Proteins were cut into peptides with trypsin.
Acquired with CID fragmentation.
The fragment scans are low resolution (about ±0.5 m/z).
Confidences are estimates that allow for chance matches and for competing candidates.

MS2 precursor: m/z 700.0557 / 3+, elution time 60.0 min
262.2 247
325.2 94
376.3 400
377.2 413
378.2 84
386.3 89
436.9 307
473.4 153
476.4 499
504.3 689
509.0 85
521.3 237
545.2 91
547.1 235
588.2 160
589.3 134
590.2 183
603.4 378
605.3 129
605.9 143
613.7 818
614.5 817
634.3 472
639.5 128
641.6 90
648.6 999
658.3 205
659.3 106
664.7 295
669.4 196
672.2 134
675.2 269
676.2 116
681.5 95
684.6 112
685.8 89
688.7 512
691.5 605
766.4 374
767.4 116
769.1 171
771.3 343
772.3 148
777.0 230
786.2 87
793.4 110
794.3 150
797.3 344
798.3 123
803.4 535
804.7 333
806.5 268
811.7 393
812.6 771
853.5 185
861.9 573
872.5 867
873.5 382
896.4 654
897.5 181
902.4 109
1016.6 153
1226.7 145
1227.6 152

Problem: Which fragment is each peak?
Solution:
262.2 → y2
377.2 → y3
476.4 → y4
547.1 → y5
675.2 → y6
803.4 → y7
902.4 → y8
1016.6 → y9
509.0 → y9(2+)
1226.7 → y11
613.7 → y11(2+)
664.7 → y12(2+)
545.2 → b3
658.3 → b4
771.3 → b5
872.5 → b6
648.6 → b10(2+)
861.9 → b14(2+)
639.5 → b10-H2O(2+)
378.2 → y3 M+1
659.3 → b4 M+1
676.2 → y6 M+1
772.3 → b5 M+1
873.5 → b6 M+1

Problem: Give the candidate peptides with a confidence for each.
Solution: [+229.1629]-GEEILTPLNVQQAVDSR 0.99

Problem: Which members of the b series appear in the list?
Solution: b3, b4, b5, b6, b10 and b14.

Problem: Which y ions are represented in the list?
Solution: y2, y3, y4, y5, y6, y7, y8, y9, y11 and y12.

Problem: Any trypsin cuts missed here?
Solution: No missed cleavages.